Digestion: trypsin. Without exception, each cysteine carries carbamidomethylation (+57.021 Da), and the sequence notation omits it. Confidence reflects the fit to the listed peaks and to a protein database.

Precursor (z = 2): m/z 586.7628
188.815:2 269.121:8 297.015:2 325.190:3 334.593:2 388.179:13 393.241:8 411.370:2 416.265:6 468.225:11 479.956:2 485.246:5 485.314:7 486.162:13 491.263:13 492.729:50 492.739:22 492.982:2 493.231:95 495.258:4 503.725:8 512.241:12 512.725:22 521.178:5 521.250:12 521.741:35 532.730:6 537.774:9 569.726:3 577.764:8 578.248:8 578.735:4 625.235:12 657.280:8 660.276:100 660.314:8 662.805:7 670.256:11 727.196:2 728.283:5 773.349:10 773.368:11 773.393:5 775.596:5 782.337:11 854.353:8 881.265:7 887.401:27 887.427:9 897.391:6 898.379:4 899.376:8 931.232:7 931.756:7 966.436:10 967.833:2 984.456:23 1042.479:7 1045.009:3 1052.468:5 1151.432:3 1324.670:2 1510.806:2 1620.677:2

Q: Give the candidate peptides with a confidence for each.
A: MGPNIY(+79.97)ELR
Estimated probability: 99%

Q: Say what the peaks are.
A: 325.190 -> internal PNI | 486.162 -> internal IY(+79.97)E | 492.729 -> y7(2+) | 512.241 -> y8-H2O(2+) | 512.725 -> y8-NH3(2+) | 521.250 -> y8(2+) | 537.774 -> parent-H3PO4(2+) | 577.764 -> parent-H2O(2+) | 578.248 -> parent-NH3(2+) | 660.276 -> y4 | 773.368 -> y5 | 887.401 -> y6 | 966.436 -> y7-H2O | 984.456 -> y7

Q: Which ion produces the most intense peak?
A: Peak m/z 660.276 -> y4: the last 4 residues (YELR), charge 1+.

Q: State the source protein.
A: Protein NipSnap homolog 1 (NIPSNAP1, Q9BPW8), residues 180 to 188.

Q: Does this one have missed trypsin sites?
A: None were missed.

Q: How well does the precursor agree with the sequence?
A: The m/z calculates to 586.7621, so the error is +1.2 ppm.